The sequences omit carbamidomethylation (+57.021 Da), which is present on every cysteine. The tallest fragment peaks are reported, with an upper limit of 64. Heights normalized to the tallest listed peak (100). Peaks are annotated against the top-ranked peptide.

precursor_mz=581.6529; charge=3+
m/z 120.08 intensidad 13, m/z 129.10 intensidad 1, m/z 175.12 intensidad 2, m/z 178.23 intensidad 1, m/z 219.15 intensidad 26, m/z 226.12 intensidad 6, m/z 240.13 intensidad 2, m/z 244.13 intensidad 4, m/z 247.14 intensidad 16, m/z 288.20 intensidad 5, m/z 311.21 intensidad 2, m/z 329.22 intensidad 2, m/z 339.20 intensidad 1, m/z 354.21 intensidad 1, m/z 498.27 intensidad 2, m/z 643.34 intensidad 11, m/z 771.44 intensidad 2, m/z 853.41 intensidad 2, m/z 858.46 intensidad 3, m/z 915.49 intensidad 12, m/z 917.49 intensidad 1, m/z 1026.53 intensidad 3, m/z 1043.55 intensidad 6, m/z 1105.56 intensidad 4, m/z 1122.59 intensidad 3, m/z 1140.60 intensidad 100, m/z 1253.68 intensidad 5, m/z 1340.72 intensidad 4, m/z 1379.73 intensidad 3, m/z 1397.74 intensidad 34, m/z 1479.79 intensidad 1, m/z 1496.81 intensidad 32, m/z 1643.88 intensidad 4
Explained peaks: y1 +R at 175.12, y2 +L at 288.20, y5 +PEE at 643.34, y6 +K at 771.44, y7 +S at 858.46, y8 +G at 915.49, y9 +Q at 1043.55, y10 +P at 1140.60, y11 +L at 1253.68, y12 +S at 1340.72, y13 +G at 1397.74, y14 +V at 1496.81, y15 +F at 1643.88, b2 +VF at 247.14, y9-NH3 at 1026.53, y10-H2O at 1122.59, y13-H2O at 1379.73, y14-NH3 at 1479.79, a2 at 219.15, int PQ at 226.12, int VGS at 244.13, int LPQ at 339.20, int PQGSK at 498.27, F immonium at 120.08
Match: VFVGSLPQGSKPEELR
Estimated probability: 0.99
Mods: none | Molecular formula: C78H127N21O24 | Precursor error: +0.3 ppm | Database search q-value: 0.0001 | Measured neutral mass: 1741.937 Da

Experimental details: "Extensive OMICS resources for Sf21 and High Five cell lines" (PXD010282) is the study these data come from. The study's record names Spodoptera frugiperda and Trichoplusia ni. Experimental condition: strain: High Five; material: cells; extract: tryptic peptides, high pH reversed-phase prefractionated; method: MaxQuant Andromeda peak list, HCD FTMS. Proteolytic enzyme: trypsin. The peak lists were processed by MaxQuant, which moves fragments of known charge to their 1+ m/z.